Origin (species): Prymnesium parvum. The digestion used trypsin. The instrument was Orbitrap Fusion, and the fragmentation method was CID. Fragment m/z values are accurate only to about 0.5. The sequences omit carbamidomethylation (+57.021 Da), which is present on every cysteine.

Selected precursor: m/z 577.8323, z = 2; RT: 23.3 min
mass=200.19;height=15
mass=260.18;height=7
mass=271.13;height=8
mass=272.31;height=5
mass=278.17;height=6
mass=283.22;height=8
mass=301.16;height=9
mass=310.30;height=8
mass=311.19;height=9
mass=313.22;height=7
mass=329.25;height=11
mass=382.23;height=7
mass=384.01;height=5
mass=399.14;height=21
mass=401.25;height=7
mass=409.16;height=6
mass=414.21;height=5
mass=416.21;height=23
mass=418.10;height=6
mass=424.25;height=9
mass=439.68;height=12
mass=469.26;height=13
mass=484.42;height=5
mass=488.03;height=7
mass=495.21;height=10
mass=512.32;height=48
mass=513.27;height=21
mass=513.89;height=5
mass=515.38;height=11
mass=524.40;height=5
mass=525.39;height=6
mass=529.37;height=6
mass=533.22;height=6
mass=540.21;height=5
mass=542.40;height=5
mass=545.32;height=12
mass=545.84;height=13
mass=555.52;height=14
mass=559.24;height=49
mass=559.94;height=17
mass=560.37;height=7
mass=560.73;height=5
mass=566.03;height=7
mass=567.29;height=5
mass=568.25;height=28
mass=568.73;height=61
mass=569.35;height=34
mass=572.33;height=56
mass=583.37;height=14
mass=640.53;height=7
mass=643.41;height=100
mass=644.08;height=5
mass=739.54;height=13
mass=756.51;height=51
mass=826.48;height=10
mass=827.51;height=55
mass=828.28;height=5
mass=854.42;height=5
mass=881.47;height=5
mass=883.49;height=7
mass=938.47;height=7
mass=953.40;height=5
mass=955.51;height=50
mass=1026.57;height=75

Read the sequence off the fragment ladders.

Taking the precursor at m/z 577.8323 with its charge of 2+, we get a neutral mass of 1153.650 Da.

y-ion series, C-terminus onward, starting at 19.018 (water plus a proton):
y(n) 329.25: +310.23 = a gap, perhaps F + Y, or M(+15.99) + Y
y(n) 416.21: +86.96 = S
y(n) 515.38: +99.17 = V
y(n) 572.33: +56.95 = G
y(n) 643.41: +71.08 = A
y(n) 756.51: +113.10 = L/I
y(n) 827.51: +71.00 = A
y(n) 955.51: +128.00 = K/Q
y(n) 1026.57: +71.06 = A
The gap from the last y ion to the whole peptide (MH+) is 128.09, which corresponds to K/Q

b ladder from the N-terminus, baseline proton = 1.007:
b2 200.19: +199.18 = a gap, perhaps A + K/Q
b(n) 512.32: +312.13 = tentatively R + R
b(n) 583.37: +71.05 = A
b(n) 640.53: +57.16 = G
b(n) 739.54: +99.01 = V
b(n) 826.48: +86.94 = S
b(n) 883.49: +57.01 = G
Subtracting water and the last b ion from MH+: 253.16 = a gap, perhaps P + R

Reading, N- to C-terminus: (K/Q)A(K/Q)ALAGVSG[gap 253.16] (unresolved stretches are given as masses). I and L are not distinguished.

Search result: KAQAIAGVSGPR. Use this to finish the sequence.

PR weighs 253.154, for the gap of 253.16.
The peptide's calculated mass is 1153.657 Da.

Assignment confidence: 0.99
Annotation: 200.19 b2, 310.30 b3-H2O, 311.19 b3-NH3 or y3-H2O, 329.25 y3, 382.23 b4-NH3, 399.14 b4 or y4-NH3, 416.21 y4, 469.26 y10-H2O 2+, 484.42 a5, 495.21 b5-NH3, 512.32 b5, 513.27 b5 M+1, 513.89 y11 2+, 515.38 y5, 568.73 parent-H2O 2+, 572.33 y6, 583.37 b6, 640.53 b7, 643.41 y7, 739.54 b8, 756.51 y8, 826.48 b9, 827.51 y9, 883.49 b10, 938.47 y10-NH3, 955.51 y10, 1026.57 y11